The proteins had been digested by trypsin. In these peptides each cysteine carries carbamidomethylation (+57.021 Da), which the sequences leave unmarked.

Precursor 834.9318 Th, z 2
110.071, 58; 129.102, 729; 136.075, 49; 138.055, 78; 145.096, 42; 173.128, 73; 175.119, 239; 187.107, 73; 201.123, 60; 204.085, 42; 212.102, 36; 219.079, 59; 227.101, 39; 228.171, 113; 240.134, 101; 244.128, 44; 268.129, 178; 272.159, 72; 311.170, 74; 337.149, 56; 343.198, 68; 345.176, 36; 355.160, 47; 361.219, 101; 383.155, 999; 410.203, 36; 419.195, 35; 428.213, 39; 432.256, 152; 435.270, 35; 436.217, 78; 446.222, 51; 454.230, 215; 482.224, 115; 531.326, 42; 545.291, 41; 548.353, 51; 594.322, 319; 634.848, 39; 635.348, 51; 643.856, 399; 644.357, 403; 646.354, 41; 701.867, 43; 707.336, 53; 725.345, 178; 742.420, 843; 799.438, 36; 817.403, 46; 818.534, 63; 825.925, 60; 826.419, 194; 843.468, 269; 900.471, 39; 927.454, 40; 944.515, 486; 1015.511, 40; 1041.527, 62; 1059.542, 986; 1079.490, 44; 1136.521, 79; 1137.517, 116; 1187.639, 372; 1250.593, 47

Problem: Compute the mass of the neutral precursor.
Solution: Taking the proton mass 1.00728 off the m/z and then multiplying by 2 gives 1667.849 Da.

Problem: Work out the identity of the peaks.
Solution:
175.119  y1
361.219  y3
432.256  y4
531.326  y5
742.420  y7
843.468  y8
944.515  y9
1059.542  y10
1187.639  y11
594.322  y11++
643.856  y12++
268.129  b3
383.155  b4
482.224  b5
725.345  b7
1041.527  y10-H2O
634.848  y12-H2O++
635.348  y12-NH3++
707.336  b7-H2O
240.134  a3
355.160  a4
454.230  a5
825.925  precursor-H2O++
826.419  precursor-NH3++
187.107  internal-SV
212.102  internal-PN
228.171  internal-VK
244.128  internal-KD
311.170  internal-PNV
343.198  internal-DVK
345.176  internal-KDT
446.222  internal-KDTT
644.357  y12++ M+1

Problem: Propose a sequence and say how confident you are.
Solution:
1. [Gln->pyro-Glu]-QGVDVKDTTPNVASVR (confidence 99%)

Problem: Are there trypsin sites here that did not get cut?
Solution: Total missed: 1 (after K6).